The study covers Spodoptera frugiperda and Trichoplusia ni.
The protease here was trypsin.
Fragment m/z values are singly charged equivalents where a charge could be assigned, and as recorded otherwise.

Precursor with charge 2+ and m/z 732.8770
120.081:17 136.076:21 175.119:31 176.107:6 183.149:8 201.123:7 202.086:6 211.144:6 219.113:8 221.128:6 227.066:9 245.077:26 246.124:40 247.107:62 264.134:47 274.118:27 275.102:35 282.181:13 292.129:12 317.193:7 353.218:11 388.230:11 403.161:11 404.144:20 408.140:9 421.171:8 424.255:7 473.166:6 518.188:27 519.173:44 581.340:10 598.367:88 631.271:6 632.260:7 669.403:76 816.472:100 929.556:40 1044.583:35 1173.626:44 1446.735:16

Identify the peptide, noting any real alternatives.
QYEDLFAPIAAAR
Match confidence: 0.99
Also possible: n/a

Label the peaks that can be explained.
imm(F) 120.081 | imm(Y) 136.076 | y1 175.119 | PI-28 internal 183.149 | PI internal 211.144 | FA internal 219.113 | ED-18 internal 227.066 | ED internal 245.077 | a2 264.134 | b2-18 274.118 | b2-17 275.102 | API internal 282.181 | b2 292.129 | y3 317.193 | APIA internal 353.218 | y4 388.230 | b3-18 403.161 | b3-17 404.144 | YED internal 408.140 | b3 421.171 | PIAAA internal 424.255 | b4-18 518.188 | b4-17 519.173 | y6-17 581.340 | y6 598.367 | b5-18 631.271 | b5-17 632.260 | y7 669.403 | y8 816.472 | y9 929.556 | y10 1044.583 | y11 1173.626

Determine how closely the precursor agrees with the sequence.
The expected m/z is 732.8777, making the error -1.0 ppm.